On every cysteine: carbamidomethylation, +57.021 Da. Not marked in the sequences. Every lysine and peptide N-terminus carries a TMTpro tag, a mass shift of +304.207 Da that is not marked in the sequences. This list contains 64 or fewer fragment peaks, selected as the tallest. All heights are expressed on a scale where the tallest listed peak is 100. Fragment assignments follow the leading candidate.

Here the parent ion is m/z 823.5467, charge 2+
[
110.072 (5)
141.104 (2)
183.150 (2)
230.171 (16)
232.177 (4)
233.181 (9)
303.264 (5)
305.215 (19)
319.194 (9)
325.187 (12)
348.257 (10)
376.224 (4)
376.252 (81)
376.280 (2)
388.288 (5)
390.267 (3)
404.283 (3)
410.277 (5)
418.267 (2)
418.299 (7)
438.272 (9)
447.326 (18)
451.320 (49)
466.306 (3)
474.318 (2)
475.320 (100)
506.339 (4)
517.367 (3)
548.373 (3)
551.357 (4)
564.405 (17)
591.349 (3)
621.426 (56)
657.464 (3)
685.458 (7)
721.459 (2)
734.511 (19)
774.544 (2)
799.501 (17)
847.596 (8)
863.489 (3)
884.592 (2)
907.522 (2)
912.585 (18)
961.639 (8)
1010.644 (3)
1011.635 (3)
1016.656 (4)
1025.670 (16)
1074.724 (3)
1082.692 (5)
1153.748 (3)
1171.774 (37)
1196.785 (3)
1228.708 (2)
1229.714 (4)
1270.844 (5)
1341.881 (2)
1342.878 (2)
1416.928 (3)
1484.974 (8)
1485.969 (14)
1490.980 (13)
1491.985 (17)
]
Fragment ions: 451.320 [y1], 564.405 [y2], 621.426 [y3], 734.511 [y4], 847.596 [y5], 961.639 [y6], 1074.724 [y7], 1171.774 [y8], 1270.844 [y9], 376.252 [b1], 475.320 [b2], 685.458 [b4], 799.501 [b5], 912.585 [b6], 1025.670 [b7], 1082.692 [b8], 348.257 [a1], 447.326 [a2], 657.464 [a4], 884.592 [a6], 325.187 [int. PLN], 438.272 [int. PLNL], 551.357 [int. PLNLI], 305.215 [tag ion]
Best match: AVPLNLIGLK (prob. 99%)
Mass error: +0.1 ppm
Intensity explained: 73%
Bond coverage: 9 of 9
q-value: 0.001
Observed mass: 1645.079 Da
Order not fixed by the main ion series: none

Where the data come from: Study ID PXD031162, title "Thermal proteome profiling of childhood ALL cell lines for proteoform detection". Source species: Homo sapiens. Recorded for this sample: material: cells; health: childhood B cell precursor acute lymphoblastic leukemia; extract: soluble protein after heat treatment; fraction: 57. Cleavage enzyme: trypsin. The fragmentation method was HCD, and the measurements were made on Q Exactive HF.